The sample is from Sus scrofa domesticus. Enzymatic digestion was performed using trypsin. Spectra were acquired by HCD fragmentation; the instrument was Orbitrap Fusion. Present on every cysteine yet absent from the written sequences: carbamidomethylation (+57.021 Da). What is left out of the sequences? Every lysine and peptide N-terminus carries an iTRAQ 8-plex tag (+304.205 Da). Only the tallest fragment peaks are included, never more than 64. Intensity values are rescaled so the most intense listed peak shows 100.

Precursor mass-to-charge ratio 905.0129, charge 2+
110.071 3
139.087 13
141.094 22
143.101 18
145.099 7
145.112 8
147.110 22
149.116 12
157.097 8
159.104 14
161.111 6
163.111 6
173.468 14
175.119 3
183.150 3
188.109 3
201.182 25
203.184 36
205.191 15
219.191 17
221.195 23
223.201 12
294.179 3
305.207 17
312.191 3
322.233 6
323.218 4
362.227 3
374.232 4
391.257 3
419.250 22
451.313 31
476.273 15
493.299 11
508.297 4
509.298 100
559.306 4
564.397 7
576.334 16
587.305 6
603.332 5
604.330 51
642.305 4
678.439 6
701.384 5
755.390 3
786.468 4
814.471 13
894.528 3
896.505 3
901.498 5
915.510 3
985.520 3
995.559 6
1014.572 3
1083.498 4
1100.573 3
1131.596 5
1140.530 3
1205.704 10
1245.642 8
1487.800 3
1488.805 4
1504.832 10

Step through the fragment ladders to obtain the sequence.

The precursor ion at m/z 905.0129 carries charge 2+, so its neutral mass is 1808.011 Da.

y series, C-terminal end first, starting from the mass of water plus a proton (19.018):
y1 451.313: +432.295 = K(+304.21)
y2 564.397: +113.084 = L/I
y3 678.439: +114.042 = N
y ion 995.559: +317.120 = possibly M + W
y ion 1205.704: +210.145 = possibly L/I + P
The gap from the last y ion to the whole peptide (MH+) is 603.31, which corresponds to a gap, not read here

b fragments, read from the N-terminus, starting with one proton (1.007):
b1 419.250: +418.243 = N with the terminal +304.21
b2 476.273: +57.023 = G
b3 604.330: +128.057 = Q
b4 701.384: +97.054 = P
b5 814.471: +113.087 = L/I
b6 915.510: +101.039 = T
b8 1131.596: +216.086 = possibly D + T, or E + S
b9 1245.642: +114.046 = N
Subtract the last b ion from the whole peptide (MH+, less water): 545.37 = possibly K(+304.21) + L/I

Sequence with mass gaps: NGQPLT(216.086 Da)NLK. Any L could be I.

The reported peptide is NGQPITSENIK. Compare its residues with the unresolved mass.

- SE: calculated 216.075, observed 216.086
Whole peptide: calculated 1808.025 Da, measured 1808.011.

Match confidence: 99%
Peak labels: 294.179 is PIT-H2O internal, 312.191 is PIT internal, 391.257 is a1, 419.250 is b1, 451.313 is y1, 476.273 is b2, 564.397 is y2, 576.334 is a3, 587.305 is b3-NH3, 604.330 is b3, 642.305 is PITSEN internal, 678.439 is y3, 701.384 is b4, 786.468 is a5, 814.471 is b5, 896.505 is parent-NH3^2+, 915.510 is b6, 985.520 is b7-NH3, 995.559 is y6, 1131.596 is b8, 1205.704 is y8, 1245.642 is b9